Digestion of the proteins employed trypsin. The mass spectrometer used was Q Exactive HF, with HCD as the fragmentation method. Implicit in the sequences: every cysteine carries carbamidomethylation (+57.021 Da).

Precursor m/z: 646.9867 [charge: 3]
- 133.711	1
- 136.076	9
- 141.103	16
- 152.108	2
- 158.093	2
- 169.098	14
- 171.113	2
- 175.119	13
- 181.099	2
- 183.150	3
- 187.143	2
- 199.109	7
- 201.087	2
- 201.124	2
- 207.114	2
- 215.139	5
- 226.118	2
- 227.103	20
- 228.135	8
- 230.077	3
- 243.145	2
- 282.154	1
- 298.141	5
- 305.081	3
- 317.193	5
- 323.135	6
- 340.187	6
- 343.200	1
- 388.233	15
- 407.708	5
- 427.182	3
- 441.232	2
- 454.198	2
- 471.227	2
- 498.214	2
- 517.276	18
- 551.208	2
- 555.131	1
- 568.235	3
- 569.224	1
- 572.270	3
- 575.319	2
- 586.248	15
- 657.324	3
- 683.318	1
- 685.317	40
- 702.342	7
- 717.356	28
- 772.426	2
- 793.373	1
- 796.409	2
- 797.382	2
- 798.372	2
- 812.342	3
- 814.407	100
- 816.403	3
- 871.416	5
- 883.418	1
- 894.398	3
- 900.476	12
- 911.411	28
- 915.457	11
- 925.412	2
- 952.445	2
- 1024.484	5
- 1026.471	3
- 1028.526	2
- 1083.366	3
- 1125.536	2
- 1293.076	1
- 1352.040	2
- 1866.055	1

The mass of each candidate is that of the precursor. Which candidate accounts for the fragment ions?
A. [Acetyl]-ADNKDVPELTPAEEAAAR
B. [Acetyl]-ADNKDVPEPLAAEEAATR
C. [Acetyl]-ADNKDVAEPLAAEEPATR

Best fit: A
b and y ions that find a matching peak: 15 for A, 6 for B and 5 for C.

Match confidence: 0.99
Fragment annotation: 814.41 (y8), 685.32 (b6), 911.41 (b8), 717.36 (y7), 227.10 (int(PE)), 517.28 (y5), 141.10 (int(PA-CO)), 388.23 (y4), 586.25 (b5), 169.10 (int(PA)), 175.12 (y1), 915.46 (y9), 199.11 (int(TP)), 340.19 (int(PEL)), 407.71 (y8^2), 317.19 (y3), 215.14 (int(LT)), 1024.48 (b9), 298.14 (int(PAE)), 568.24 (b5-H2O), 894.40 (b8-NH3), 230.08 (int(DN)), 657.32 (a6), 427.18 (int(PAEE)), 1028.53 (y10), 171.11 (int(TP-CO)), 797.38 (y8-NH3), 187.14 (int(LT-CO)), 454.20 (b4-NH3), 181.10 (int(TP-H2O)), 1125.54 (b10), 471.23 (b4), 158.09 (y1-NH3), 243.15 (int(NK)), 201.09 (a2), 569.22 (b5-NH3), 883.42 (a8), 343.20 (int(KDV))